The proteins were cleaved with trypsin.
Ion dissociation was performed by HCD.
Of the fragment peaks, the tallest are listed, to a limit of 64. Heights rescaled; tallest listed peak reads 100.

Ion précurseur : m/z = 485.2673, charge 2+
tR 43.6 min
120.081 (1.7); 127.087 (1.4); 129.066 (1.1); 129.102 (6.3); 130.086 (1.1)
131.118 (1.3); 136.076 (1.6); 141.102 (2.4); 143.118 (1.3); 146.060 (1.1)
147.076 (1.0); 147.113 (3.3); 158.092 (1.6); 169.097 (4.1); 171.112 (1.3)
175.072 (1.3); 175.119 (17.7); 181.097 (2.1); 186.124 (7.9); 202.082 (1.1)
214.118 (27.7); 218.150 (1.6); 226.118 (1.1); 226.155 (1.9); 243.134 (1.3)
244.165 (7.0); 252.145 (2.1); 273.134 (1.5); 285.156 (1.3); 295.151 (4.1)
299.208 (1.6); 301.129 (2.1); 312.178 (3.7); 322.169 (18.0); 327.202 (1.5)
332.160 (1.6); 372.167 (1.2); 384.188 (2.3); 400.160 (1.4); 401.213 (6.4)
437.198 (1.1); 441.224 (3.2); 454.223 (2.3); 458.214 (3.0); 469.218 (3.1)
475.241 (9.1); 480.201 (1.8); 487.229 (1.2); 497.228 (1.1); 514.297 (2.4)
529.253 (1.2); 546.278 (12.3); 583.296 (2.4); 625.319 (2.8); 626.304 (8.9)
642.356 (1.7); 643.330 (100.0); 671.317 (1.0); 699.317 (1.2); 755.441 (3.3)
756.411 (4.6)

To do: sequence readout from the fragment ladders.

Precursor m/z 485.2673, charge 2+, neutral mass 968.520 Da.

y ladder, starting at 19.018 for water plus a proton, read from the C-terminus:
y1 175.119: +156.101 = R
y2 312.178: +137.059 = H
y3 475.241: +163.063 = Y
y4 546.278: +71.037 = A
y5 643.330: +97.052 = P
y6 756.411: +113.081 = L/I
Interval from the last y ion to the full peptide (MH+): 213.12 = a gap that may be G + R, or N + V (this step gives no order)

b fragments, read from the N-terminus, starting with one proton (1.007):
b2 214.118: +213.111 = a gap that may be G + R, or N + V (this step gives no order)
b3 327.202: +113.084 = L/I

So far the sequence reads <213.111>LPAYHR, with masses in place of the unread parts. Each L may be isoleucine.

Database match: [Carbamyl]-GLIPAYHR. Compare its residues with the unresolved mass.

213.111 Da is [Carbamyl]-GL, whose residues add up to 213.111.
Whole peptide: calculated 968.519 Da, measured 968.520.

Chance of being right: 99%
Interpreted peaks: Imm-Y 136.076, internal-PA-CO 141.102, y1-NH3 158.092, internal-PA 169.097, y1 175.119, a2 186.124, b2 214.118, internal-YH-CO 273.134, y2-NH3 295.151, a3 299.208, internal-YH 301.129, y2 312.178, y5^2+ 322.169, b3 327.202, internal-PAY 332.160, internal-AYH 372.167, y3-NH3 458.214, internal-PAYH 469.218, y3 475.241, y4-NH3 529.253, y4 546.278, y5-NH3 626.304, y5 643.330, y6 756.411